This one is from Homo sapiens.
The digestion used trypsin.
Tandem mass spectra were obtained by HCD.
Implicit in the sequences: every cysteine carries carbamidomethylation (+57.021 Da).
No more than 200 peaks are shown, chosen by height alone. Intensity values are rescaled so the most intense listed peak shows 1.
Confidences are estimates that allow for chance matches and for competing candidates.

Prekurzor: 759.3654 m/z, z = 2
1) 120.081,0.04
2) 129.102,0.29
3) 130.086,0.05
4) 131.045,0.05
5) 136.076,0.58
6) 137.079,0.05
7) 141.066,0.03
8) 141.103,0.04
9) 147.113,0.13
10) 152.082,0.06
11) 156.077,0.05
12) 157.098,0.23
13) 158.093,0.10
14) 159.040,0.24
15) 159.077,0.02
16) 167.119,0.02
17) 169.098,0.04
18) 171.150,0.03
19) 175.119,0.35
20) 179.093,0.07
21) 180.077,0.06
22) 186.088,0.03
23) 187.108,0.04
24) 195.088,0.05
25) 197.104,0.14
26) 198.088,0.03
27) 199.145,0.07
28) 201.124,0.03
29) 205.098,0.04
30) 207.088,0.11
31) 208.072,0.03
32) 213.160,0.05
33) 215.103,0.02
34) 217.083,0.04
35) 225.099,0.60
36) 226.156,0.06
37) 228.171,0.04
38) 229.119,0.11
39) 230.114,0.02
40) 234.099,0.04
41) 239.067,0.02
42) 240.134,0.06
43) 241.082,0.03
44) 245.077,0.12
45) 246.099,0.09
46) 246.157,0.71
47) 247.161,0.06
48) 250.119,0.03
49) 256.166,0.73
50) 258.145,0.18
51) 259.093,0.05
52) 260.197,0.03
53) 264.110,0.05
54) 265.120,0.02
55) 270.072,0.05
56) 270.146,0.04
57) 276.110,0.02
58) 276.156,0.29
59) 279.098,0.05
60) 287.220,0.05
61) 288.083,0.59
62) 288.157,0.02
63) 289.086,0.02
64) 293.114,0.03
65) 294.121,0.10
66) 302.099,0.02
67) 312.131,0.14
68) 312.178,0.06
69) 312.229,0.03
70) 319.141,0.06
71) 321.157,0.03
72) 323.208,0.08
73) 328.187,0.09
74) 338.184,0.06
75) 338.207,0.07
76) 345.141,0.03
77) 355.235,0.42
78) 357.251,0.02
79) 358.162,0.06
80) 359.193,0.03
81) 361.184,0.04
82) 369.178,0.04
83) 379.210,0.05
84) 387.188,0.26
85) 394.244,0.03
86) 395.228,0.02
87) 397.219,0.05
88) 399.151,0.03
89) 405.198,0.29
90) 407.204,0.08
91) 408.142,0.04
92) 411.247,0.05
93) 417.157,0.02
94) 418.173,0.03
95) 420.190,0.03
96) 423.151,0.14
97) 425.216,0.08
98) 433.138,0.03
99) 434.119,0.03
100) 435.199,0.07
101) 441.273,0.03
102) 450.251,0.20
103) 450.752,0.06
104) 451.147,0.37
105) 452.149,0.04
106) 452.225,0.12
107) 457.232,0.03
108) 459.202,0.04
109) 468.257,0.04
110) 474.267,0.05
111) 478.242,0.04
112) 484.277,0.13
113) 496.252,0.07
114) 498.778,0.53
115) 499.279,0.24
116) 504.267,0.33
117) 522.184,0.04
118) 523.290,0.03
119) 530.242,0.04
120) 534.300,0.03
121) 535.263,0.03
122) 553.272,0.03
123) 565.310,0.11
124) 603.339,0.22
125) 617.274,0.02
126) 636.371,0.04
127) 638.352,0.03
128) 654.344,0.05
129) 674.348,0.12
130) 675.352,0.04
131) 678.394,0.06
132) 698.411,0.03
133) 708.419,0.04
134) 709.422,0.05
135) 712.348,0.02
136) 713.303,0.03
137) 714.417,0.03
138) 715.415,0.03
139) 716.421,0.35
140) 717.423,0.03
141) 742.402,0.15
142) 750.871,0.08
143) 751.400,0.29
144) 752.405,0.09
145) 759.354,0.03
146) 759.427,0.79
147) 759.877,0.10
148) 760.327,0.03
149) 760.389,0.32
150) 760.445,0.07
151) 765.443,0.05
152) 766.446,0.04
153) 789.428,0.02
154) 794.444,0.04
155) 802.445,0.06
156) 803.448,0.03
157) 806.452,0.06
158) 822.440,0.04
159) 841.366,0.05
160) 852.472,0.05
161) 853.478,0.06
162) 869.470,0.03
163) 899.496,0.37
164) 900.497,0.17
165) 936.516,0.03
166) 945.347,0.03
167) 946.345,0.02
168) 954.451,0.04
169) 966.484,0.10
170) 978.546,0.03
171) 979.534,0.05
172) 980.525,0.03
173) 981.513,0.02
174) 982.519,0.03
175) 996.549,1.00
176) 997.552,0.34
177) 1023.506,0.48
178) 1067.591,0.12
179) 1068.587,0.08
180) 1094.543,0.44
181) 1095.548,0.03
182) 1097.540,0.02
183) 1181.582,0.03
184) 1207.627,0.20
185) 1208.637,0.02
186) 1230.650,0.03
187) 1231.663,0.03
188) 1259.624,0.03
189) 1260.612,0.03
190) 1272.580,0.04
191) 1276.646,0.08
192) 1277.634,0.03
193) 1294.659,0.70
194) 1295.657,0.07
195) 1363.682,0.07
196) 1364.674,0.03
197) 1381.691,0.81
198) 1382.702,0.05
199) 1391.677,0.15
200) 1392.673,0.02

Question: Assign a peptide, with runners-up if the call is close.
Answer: [Carbamyl]-DEYAPPKAELDAR 99%

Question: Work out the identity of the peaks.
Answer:
m/z 175.119: y1
m/z 246.157: y2
m/z 361.184: y3
m/z 474.267: y4
m/z 674.348: y6
m/z 802.445: y7
m/z 899.496: y8
m/z 450.251: y8^2+
m/z 996.549: y9
m/z 498.778: y9^2+
m/z 1067.591: y10
m/z 534.300: y10^2+
m/z 1230.650: y11
m/z 159.040: b1
m/z 288.083: b2
m/z 451.147: b3
m/z 522.184: b4
m/z 1272.580: b11
m/z 158.093: y1-17
m/z 978.546: y9-18
m/z 270.072: b2-18
m/z 433.138: b3-18
m/z 131.045: a1
m/z 423.151: a3
m/z 323.208: int. PPK
m/z 358.162: int. ELD
m/z 394.244: int. APPK
m/z 523.290: int. PPKAE
m/z 636.371: int. PPKAEL
m/z 654.344: int. PKAELD
m/z 136.076: Y immonium
m/z 137.079: Y immonium 13C
m/z 247.161: y2 13C
m/z 289.086: b2 13C
m/z 450.752: y8^2+ 13C
m/z 452.149: b3 13C
m/z 499.279: y9^2+ 13C
m/z 675.352: y6 13C
m/z 803.448: y7 13C
m/z 900.497: y8 13C
m/z 997.552: y9 13C
m/z 1068.587: y10 13C
m/z 1231.663: y11 13C